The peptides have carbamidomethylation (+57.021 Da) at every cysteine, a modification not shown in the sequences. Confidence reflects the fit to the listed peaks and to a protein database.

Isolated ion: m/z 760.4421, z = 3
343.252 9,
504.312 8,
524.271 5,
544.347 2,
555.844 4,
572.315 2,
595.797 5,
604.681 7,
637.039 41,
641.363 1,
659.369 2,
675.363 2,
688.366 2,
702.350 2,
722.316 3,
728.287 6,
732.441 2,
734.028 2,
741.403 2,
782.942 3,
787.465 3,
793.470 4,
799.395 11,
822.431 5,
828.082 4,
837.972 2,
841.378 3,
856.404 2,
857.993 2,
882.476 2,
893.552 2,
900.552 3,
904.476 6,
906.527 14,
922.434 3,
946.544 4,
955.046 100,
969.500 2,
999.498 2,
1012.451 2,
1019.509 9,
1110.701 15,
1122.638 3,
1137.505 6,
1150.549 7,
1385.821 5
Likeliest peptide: LSGLPPETVFQPLLKDNLVAK, 0.99
Modified residues: none
Elemental formula: C106H175N25O30
Calculated monoisotopic mass: 2278.2937 Da
Precursor mass error: +4.7 ppm
Cleavages seen: 10 of 20
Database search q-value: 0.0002
Stretches of unproven order: L1-L4, T8-V9, F10-Q11, P12-L13, N17-K21
Peak labels: 955.05 y17(2+), 1110.70 y10, 906.53 y16(2+), 1385.82 y12, 524.27 internal-PPETV, 555.84 y10(2+), 793.47 y14(2+), 787.47 y7, 900.55 y8, 659.37 y6, 544.35 y5, 857.99 y15(2+), 702.35 internal-PETVFQ, 641.36 y6-18

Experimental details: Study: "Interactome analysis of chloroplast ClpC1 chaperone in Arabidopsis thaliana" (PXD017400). Species sampled: Arabidopsis thaliana. Sample conditions: material: rosette leaf, StrepTactin affinity eluate. Proteolysis: trypsin. Mass spectrometer: Q Exactive.